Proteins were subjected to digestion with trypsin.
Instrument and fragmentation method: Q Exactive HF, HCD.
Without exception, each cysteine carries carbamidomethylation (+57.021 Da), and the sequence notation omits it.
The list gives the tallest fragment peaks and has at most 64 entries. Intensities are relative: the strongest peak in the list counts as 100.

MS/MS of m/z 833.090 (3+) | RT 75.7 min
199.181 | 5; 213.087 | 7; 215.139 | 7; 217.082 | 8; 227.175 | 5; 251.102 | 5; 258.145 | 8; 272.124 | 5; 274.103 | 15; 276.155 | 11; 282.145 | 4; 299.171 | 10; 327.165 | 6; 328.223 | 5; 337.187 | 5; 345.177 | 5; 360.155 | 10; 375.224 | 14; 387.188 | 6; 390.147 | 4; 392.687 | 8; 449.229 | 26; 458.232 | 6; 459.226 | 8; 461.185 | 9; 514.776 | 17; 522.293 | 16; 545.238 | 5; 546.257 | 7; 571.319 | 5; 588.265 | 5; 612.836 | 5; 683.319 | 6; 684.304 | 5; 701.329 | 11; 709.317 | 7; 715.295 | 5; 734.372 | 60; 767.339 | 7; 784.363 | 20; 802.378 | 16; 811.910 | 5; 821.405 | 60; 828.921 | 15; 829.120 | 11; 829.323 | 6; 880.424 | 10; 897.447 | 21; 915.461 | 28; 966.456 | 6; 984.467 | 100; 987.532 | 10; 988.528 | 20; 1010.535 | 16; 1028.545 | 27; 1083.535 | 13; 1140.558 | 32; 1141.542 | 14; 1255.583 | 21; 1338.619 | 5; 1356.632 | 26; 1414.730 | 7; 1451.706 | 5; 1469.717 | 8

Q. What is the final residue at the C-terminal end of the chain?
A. K, that is, lysine.

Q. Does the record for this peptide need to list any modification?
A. No.

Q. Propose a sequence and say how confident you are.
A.
1) QGLMDGVTLLLTDGVYSPDFVEK (firm)

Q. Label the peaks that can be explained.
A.
199.181: int LL-CO
213.087: int PD
215.139: int TL
217.082: int TD
227.175: int LL
251.102: int YS
258.145: y2-H2O
272.124: int DGV
274.103: int TDG
276.155: y2
282.145: b3-NH3
299.171: b3
328.223: int TLL
360.155: int PDF
375.224: y3
387.188: int LTDG
459.226: int PDFV
522.293: y4
545.238: b5
588.265: int PDFVE
683.319: b7-H2O
684.304: b7-NH3
701.329: b7
734.372: y6
784.363: b8-H2O
802.378: b8
821.405: y7
897.447: b9-H2O
915.461: b9
966.456: y8-H2O
984.467: y8
1010.535: b10-H2O
1028.545: b10
1083.535: y9
1140.558: y10
1255.583: y11
1338.619: y12-H2O
1356.632: y12
1414.730: b14
1451.706: y13-H2O
1469.717: y13

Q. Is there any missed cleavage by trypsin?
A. No.

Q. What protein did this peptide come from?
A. Periplasmic binding protein of ABC transporter for natural amino acids (natB, Q55387), residues 286 to 308.